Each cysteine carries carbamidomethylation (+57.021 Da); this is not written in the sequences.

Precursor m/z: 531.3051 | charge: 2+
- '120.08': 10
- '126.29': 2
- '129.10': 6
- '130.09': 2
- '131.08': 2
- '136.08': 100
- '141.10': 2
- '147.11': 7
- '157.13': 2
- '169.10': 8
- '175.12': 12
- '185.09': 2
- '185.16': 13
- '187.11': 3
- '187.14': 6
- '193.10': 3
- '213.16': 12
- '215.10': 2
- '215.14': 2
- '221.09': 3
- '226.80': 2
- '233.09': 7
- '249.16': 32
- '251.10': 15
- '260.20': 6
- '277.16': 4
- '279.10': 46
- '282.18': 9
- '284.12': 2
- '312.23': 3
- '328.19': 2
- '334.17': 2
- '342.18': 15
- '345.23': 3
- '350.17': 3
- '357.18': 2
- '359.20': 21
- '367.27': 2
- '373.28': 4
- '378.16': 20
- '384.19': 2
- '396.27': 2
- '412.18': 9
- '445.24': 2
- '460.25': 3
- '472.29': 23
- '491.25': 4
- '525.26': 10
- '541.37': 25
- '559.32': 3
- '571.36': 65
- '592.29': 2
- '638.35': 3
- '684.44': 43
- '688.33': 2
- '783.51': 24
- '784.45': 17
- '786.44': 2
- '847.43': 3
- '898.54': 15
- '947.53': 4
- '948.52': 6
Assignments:
m/z 175.12: y1
m/z 359.20: y3
m/z 472.29: y4
m/z 571.36: y5
m/z 684.44: y6
m/z 783.51: y7
m/z 898.54: y8
m/z 279.10: b2
m/z 378.16: b3
m/z 491.25: b4
m/z 342.18: y3-NH3
m/z 251.10: a2
m/z 350.17: a3
m/z 185.09: internal PS
m/z 185.16: internal VI-CO
m/z 187.11: internal DV-CO
m/z 213.16: internal VI
m/z 215.10: internal DV
m/z 312.23: internal VIV
m/z 328.19: internal DVI
m/z 136.08: immonium Y
Sequence: YDVIVIPSR (99%)
From protein: Pollen Ole e 1 allergen and extensin family protein (OLEA9_A030786, A0A8S0QMJ2) | Species: Olea europaea | Neutral mass: 1060.596 Da | Order not fixed by the main ion series: P7-S8

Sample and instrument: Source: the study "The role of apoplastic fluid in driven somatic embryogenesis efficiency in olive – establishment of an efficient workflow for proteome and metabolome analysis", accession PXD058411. Organism(s): Olea europaea subsp. europaea. Recorded for this sample: strain: cultivar Galega vulgar, embryogenic line; material: conditioned culture medium (secretome). Peptides were generated by digestion with trypsin. Tandem mass spectra were obtained on Orbitrap Exploris 240.